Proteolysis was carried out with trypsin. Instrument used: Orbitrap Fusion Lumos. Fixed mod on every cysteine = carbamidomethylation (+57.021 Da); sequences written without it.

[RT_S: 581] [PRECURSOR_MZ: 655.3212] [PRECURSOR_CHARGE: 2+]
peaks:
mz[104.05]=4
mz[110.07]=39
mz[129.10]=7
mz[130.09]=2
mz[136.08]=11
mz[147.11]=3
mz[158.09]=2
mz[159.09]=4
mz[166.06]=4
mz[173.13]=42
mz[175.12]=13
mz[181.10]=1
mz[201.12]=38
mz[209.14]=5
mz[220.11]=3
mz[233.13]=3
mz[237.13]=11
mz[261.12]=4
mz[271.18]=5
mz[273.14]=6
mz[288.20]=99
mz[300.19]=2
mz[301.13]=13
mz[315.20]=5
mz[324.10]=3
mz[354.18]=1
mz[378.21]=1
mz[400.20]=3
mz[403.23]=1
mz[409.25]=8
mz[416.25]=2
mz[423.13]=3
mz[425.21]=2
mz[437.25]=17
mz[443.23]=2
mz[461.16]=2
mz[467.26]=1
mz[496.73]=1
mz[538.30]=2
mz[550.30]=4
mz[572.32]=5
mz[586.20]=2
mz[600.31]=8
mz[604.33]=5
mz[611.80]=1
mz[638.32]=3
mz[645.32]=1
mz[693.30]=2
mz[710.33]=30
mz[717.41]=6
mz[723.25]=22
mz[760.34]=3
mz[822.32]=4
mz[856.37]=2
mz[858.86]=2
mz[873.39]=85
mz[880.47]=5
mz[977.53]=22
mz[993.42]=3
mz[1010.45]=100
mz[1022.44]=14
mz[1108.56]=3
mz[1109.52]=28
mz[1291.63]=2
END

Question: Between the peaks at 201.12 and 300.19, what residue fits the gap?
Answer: The gap comes to 99.07. The residue that fits is valine (V), residue mass 99.07.

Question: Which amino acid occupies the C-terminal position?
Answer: Arginine, written R.

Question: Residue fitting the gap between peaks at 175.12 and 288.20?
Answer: The two peaks differ by 113.08; this matches leucine or isoleucine (L/I), residue mass 113.08.

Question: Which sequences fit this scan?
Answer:
1. SLVHYCFDLR (very high)

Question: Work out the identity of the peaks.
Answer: 110.07 (imm(H)), 136.08 (imm(Y)), 158.09 (y1-NH3), 173.13 (a2), 175.12 (y1), 201.12 (b2), 209.14 (internal-VH-CO), 237.13 (internal-VH), 271.18 (y2-NH3), 273.14 (internal-HY-CO), 288.20 (y2), 300.19 (b3), 301.13 (internal-HY), 324.10 (internal-YC), 400.20 (internal-VHY), 403.23 (y3), 409.25 (a4), 423.13 (internal-CFD), 437.25 (b4), 461.16 (internal-HYC), 496.73 (y7-H2O²⁺), 550.30 (y4), 572.32 (a5), 586.20 (internal-YCFD), 600.31 (b5), 611.80 (y9²⁺), 693.30 (y5-NH3), 710.33 (y5), 760.34 (b6), 856.37 (y6-NH3), 873.39 (y6), 993.42 (y7-NH3), 1010.45 (y7), 1022.44 (b8), 1109.52 (y8)
Probably co-isolated: TVMPYISTTPAK, 2+, precursor 654.85. Ions: 147.11 (y1), 315.20 (y3), 416.25 (y4), 604.33 (y6), 717.41 (y7), 880.47 (y8), 977.53 (y9)